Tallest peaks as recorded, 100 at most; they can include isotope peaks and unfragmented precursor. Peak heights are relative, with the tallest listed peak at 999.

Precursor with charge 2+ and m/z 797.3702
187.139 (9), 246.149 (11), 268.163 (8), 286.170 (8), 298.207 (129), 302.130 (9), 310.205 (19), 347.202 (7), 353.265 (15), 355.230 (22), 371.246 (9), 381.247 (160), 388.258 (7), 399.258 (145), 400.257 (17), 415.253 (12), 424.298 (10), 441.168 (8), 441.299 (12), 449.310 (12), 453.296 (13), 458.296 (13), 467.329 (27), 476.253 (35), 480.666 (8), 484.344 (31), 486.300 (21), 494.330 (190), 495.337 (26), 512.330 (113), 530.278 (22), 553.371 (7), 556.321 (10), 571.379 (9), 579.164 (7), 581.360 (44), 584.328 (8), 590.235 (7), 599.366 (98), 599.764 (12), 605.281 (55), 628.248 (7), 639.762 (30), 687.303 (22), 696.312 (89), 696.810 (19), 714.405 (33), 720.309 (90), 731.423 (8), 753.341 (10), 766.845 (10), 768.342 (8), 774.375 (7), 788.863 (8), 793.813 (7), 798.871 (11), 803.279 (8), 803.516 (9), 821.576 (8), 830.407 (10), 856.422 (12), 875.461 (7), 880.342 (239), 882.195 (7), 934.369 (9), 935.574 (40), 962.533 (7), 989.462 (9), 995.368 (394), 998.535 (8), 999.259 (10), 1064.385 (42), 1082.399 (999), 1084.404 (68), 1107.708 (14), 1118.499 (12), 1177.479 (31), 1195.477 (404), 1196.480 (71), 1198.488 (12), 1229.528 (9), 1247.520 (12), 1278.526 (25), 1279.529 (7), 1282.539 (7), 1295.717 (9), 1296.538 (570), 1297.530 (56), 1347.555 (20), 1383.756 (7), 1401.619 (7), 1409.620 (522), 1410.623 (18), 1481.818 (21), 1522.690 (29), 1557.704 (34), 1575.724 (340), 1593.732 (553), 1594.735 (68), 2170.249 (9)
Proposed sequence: AILTLSDC[+57.0215]DEETAR
Estimated probability: 99%
Modified residues: carbamidomethylation on C8
Formula: C64H108N18O27S
Monoisotopic mass: 1592.7352 Da
Precursor mass error: -5.9 ppm
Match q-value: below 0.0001
Protein: Plasma membrane ATPase (PDIGIT_LOCUS4221, A0A9W4U9B9)
Neutral mass: 1592.726 Da
Assigned peaks:
347.20	y3
476.25	y4
605.28	y5
720.31	y6
880.34	y7
995.37	y8
1082.40	y9
1195.48	y10
1296.54	y11
1409.62	y12
1522.69	y13
298.21	b3
399.26	b4
599.37	b6
714.41	b7
989.46	b9
1118.50	b10
1247.52	b11
1064.39	y9-H2O
1177.48	y10-H2O
1278.53	y11-H2O
639.76	y11-H2O++
696.31	y12-H2O++
753.34	y13-NH3++
381.25	b4-H2O
494.33	b5-H2O
581.36	b6-H2O
856.42	b8-H2O
1229.53	b11-H2O
1401.62	b13-H2O
571.38	a6
788.86	precursor-NH3++
1593.73	precursor
415.25	int LTLS
495.34	b5-H2O M+1
696.81	y12-H2O++ M+1
1196.48	y10 M+1
1279.53	y11-H2O M+1
1297.53	y11 M+1
1410.62	y12 M+1
1594.74	precursor M+1

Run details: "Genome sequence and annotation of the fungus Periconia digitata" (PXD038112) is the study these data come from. Sample: Periconia digitata. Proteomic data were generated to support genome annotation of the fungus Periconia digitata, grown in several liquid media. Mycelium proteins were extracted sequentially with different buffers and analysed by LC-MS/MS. Conditions of this sample: strain: Y3 (CNCM I-4278); material: mycelium. Protein digestion was performed with trypsin. MS used: timsTOF Pro.